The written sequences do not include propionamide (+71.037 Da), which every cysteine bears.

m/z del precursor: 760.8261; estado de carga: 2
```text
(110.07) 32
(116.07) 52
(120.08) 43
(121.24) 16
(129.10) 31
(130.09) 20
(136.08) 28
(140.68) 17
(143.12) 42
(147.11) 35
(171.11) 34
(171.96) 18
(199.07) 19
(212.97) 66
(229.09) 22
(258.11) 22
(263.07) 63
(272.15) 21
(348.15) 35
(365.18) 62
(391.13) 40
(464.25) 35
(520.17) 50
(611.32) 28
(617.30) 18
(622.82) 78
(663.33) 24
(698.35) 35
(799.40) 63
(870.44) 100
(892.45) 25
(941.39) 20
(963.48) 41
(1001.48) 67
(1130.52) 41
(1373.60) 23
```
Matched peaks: y1 +K (147.11), y2 +W[Dioxidation] (365.18), y3 +V (464.25), y4 +F (611.32), y5 +S (698.35), y6 +T (799.40), y7 +A (870.44), y8 +M (1001.48), y9 +E (1130.52), y11 +DQ (1373.60), b2 +M[Oxidation]D (263.07), b3 +Q (391.13), b4 +E (520.17), y1-18 (129.10), y1-17 (130.09), y2-17 (348.15), b2-64 (199.07), QE internal (258.11), immonium F (120.08)
Peptide matches:
1) M[Oxidation]DQEMATSFVW[Dioxidation]K, 0.90
Theoretical neutral mass: 1519.6323 Da
Precursor error: +3.5 ppm
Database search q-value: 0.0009
Protein match: Carboxylic ester hydrolase (BREH1, F6RL89)
Organism: Bos taurus

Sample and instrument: Organism: Bos taurus. Recorded for this sample: strain: German Holstein; material: kidney cortex and medulla; medium: total mixed ration, 15% crude protein. The enzyme used for digestion was trypsin. Analysis was carried out on Q Exactive HF.